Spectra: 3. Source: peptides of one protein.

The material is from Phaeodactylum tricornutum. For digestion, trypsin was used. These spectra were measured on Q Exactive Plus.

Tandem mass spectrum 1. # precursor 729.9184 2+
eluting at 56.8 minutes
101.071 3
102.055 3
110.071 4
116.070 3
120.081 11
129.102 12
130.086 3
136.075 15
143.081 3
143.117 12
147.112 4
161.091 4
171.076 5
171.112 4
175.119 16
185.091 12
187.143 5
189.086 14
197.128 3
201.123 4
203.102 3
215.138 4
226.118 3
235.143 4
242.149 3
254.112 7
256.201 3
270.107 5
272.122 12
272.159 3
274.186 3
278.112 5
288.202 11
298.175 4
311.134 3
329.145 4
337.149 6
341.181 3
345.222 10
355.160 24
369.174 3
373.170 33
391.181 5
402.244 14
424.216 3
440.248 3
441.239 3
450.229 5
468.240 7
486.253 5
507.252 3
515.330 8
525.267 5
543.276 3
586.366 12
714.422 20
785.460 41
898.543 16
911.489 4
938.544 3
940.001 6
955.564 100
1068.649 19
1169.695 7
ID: STTTIGLAQALGAVR, 99%
Explained peaks:
955.564 y10+
785.460 y8+
373.170 b4-H2O+
714.422 y7+
1068.649 y11+
175.119 y1+
898.543 y9+
402.244 y4+
189.086 b2+
185.091 int TT-H2O
586.366 y6+
272.122 b3-H2O+
143.117 int IG-CO
345.222 y3+
515.330 y5+
1169.695 y12+
187.143 int TI-CO
171.076 b2-H2O+
391.181 b4+
486.253 b5-H2O+
215.138 int TI
161.091 a2+
171.112 int IG
203.102 int TT
274.186 y2+
197.128 int TI-H2O
101.071 Imm-Q
938.544 y10-NH3+
272.159 int TIG
543.276 b6-H2O+
242.149 int GLA

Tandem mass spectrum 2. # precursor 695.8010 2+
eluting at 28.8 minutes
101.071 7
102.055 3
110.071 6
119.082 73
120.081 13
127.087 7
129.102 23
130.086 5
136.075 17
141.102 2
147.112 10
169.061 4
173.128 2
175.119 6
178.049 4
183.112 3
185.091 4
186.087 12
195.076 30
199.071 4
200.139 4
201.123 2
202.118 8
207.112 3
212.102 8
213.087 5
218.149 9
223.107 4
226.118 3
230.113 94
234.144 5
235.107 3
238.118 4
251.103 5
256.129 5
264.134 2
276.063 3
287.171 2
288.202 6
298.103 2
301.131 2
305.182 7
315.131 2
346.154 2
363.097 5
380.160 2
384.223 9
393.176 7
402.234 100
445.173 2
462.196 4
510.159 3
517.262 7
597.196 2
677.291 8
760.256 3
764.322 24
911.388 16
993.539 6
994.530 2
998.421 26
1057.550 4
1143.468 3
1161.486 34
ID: TQYSFSC(cam)DPSAK, 99%
Explained peaks:
402.234 y4+
230.113 b2+
1161.486 y10+
998.421 y9+
764.322 y7+
129.102 y1-H2O+
136.075 Imm-Y
911.388 y8+
120.081 Imm-F
147.112 y1+
384.223 y4-H2O+
218.149 y2+
677.291 y6+
212.102 b2-H2O+
202.118 a2+
393.176 b3+
101.071 Imm-Q
305.182 y3+
517.262 y5+
213.087 b2-NH3+
256.129 int PSA
130.086 y1-NH3+
363.097 int SC(cam)D
251.103 int YS
185.091 int PS
200.139 y2-H2O+
238.118 int PSA-H2O
462.196 b4-H2O+
223.107 int YS-CO
235.107 int SF
276.063 int C(cam)D
207.112 int SF-CO
1143.468 y10-H2O+
287.171 y3-H2O+
201.123 y2-NH3+

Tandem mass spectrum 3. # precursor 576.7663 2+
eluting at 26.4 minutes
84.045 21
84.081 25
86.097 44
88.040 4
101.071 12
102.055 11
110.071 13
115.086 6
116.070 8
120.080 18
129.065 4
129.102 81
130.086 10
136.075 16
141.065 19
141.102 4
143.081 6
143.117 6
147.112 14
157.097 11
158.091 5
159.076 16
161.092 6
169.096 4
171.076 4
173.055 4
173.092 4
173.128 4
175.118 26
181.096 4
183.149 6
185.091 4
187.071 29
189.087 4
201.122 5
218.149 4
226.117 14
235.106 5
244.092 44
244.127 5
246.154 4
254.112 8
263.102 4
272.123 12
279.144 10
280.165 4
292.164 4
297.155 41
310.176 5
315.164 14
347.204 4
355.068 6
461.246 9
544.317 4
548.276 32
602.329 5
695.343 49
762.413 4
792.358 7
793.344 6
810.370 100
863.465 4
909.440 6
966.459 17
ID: ADGVDFSNTAR, 99%
Explained peaks:
810.370 y7+
129.102 int GV-CO
695.343 y6+
244.092 b3+
548.276 y5+
187.071 b2+
175.118 y1+
120.080 Imm-F
966.459 y9+
159.076 a2+
272.123 int DGV
157.097 int GV
461.246 y4+
792.358 y7-H2O+
909.440 y8+
793.344 y7-NH3+
235.106 int FS
158.091 y1-NH3+
246.154 y2+
347.204 y3+
88.040 Imm-D
263.102 int DF
173.092 int TA
173.055 int DG

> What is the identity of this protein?
formate--tetrahydrofolate ligase (FTHFS, B7G9X0).

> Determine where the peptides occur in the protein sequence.
STTTIGLAQALGAVR (103-117), ADGVDFSNTAR (568-578), TQYSFSCDPSAK (599-610).

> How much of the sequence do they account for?
Together they cover 38 out of 666 residues (6%).